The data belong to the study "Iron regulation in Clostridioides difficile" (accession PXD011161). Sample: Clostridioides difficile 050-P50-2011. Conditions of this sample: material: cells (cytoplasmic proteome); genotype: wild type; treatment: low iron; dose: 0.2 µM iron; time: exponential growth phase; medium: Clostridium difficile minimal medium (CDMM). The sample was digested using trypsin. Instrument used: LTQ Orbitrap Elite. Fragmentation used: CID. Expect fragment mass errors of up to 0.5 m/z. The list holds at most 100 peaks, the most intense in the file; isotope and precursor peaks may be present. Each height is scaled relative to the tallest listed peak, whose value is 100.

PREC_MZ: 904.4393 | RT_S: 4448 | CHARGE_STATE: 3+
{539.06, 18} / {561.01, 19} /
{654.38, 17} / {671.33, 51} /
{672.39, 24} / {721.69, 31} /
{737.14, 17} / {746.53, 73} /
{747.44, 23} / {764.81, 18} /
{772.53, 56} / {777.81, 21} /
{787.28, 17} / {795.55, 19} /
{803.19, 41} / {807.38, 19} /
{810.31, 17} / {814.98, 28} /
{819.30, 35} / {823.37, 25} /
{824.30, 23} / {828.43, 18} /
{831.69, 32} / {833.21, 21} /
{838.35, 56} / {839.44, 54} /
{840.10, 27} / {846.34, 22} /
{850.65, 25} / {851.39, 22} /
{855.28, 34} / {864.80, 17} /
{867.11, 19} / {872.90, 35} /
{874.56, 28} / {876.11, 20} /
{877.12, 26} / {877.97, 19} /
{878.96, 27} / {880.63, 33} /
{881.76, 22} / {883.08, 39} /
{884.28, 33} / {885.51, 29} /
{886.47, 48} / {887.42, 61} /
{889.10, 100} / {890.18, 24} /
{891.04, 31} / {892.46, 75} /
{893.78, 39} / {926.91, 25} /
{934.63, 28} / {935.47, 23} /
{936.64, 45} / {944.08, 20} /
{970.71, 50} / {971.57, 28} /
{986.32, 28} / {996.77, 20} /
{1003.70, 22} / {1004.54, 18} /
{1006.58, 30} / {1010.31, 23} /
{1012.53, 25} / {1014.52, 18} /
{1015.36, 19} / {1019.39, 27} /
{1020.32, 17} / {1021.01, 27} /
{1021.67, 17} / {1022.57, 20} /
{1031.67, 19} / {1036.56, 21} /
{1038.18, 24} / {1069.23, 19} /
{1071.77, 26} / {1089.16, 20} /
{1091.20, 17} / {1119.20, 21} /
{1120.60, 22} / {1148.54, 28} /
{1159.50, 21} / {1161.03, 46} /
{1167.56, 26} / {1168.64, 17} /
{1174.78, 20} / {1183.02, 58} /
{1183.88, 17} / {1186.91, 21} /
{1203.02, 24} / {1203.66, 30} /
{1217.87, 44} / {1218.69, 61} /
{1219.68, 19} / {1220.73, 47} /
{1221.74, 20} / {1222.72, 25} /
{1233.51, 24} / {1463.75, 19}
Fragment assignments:
671.33	y6
772.53	y7 +T
1006.58	y9 +AY
1120.60	y10 +N
746.53	y14(2+)
803.19	y15(2+) +I
838.35	y16(2+) +A
1036.56	b9
1220.73	b11 +AI
889.10	b17(2+)
970.71	b18(2+) +Y
1021.01	b19(2+) +T
672.39	y6 13C
1221.74	b11 13C
Proposed peptide: WSTADTFNLAIGQGENAYTPAQISR - 90%
Modifications: none
Formula: C119H179N33O40
Error: -1.0 ppm
Matched intensity: 21%
Neutral mass: 2710.296 Da
Residues whose order the peaks leave open: W1-L9, G12-E15, P20-R25